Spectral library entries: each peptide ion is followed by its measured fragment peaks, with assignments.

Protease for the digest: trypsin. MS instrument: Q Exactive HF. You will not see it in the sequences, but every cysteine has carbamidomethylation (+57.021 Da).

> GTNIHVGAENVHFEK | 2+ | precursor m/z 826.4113
129.1020[23] "y1-H2O"
141.0658[7] "b2-H2O"
145.0980[6]
147.1127[14] "y1"
173.0918[6]
175.1184[8]
178.0534[51]
209.1419[6]
210.0250[100]
237.1360[6] "HV internal"
255.1082[8] "b3-H2O"
258.8333[6]
273.1175[22] "b3"
285.1360[13] "HF internal"
303.0496[6]
357.2497[12]
358.2087[10] "a4"
386.2030[9] "b4"
423.2231[24] "y3"
440.8805[7]
448.1168[5]
495.2666[14] "a5"
523.2606[33] "b5"
527.7010[6]
560.2822[28] "y4"
592.7969[7]
608.2833[7]
615.3023[8] "b12^2+"
622.3273[29] "b6"
633.8157[22] "y11^2+"
644.2849[7]
707.3323[8]
721.3410[7]
727.3445[7]
812.1055[7]
817.3917[8] "parent-H2O^2+"
872.5403[7]
884.3875[8]
896.2916[7]
1030.4952[61] "y9"
1082.0037[7]
1092.5226[25] "b11"
1093.5847[7]
1129.5537[31] "y10"
1266.6122[36] "y11"
Probability correct: 0.99

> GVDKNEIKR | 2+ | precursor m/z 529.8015
84.0813[18] "K-NH3 immonium"
84.0976[1]
86.0969[2] "L/I immonium"
110.0715[6]
123.0028[1]
129.1024[100] "a2"
130.0864[8]
136.0760[2]
136.3831[1]
139.0166[1]
147.1126[12]
157.0969[15] "b2"
175.1187[30] "y1"
198.1246[1]
209.0915[1]
211.4778[4]
211.4981[2]
219.8333[1]
226.1189[13]
244.1288[13] "a3"
254.1638[2]
272.1240[2] "b3"
286.1871[1] "y2-NH3"
303.2128[8] "y2"
310.1782[1]
378.6193[1]
381.4528[1]
383.2012[8]
385.7289[6] "y6-NH3^2+"
394.2428[29] "y6^2+"
395.2162[50]
407.2297[2]
416.2990[6] "y3"
442.7523[2] "b8^2+"
443.2448[6] "y7-NH3^2+"
451.7555[31] "y7^2+"
480.2586[2]
501.2916[2] "y8^2+"
503.2815[1]
512.2841[5]
514.2559[1] "b5"
520.7953[9] "parent-H2O^2+"
521.2892[14] "parent-NH3^2+"
545.3377[11] "y4"
573.2863[5]
615.3231[5]
642.3527[5] "y5-NH3"
643.3129[11] "b6"
659.3838[41] "y5"
661.3286[2]
688.3577[1]
728.3950[1] "a7"
756.3845[2] "b7"
787.4752[8] "y6"
885.4680[2] "y7-NH3"
902.5048[21] "y7"
Probability correct: 0.99